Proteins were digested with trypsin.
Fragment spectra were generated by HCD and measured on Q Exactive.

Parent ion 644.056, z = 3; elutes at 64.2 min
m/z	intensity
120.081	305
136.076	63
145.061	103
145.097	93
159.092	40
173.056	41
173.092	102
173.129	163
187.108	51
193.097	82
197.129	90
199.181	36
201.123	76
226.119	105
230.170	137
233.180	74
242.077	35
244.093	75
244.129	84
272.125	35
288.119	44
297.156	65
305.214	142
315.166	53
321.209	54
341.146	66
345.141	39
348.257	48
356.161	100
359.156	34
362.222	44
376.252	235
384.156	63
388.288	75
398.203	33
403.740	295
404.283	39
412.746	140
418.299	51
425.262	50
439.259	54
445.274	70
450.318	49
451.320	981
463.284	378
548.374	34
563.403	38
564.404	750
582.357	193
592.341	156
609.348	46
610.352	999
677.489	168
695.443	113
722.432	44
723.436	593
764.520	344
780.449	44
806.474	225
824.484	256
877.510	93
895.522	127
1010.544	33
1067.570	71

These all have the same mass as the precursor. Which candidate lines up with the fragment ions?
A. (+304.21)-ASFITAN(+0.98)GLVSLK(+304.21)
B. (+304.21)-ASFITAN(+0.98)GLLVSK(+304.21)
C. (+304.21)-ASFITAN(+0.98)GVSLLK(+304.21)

C, peptide (+304.21)-ASFITAN(+0.98)GVSLLK(+304.21).

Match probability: 0.99
Marked peaks:
610.352 → b3
451.320 → y1
564.404 → y2
723.436 → b4
463.284 → b2
764.520 → y4
120.081 → immonium F
824.484 → b5
376.252 → b1
806.474 → b5-18
582.357 → a3
677.489 → y3
173.129 → SL-28 internal
592.341 → b3-18
305.214 → intact tag
895.522 → b6
695.443 → a4
226.119 → GVS-18 internal
145.061 → N(+0.98)G-28 internal
173.092 → TA internal
145.097 → TA-28 internal
877.510 → b6-18
244.129 → GVS internal
201.123 → SL internal
244.093 → AN(+0.98)G internal
1067.570 → b8
445.274 → b2-18
187.108 → VS internal
348.257 → a1
288.119 → TAN(+0.98) internal
173.056 → N(+0.98)G internal
345.141 → TAN(+0.98)G internal
272.125 → N(+0.98)GV internal
359.156 → N(+0.98)GVS internal
1010.544 → b7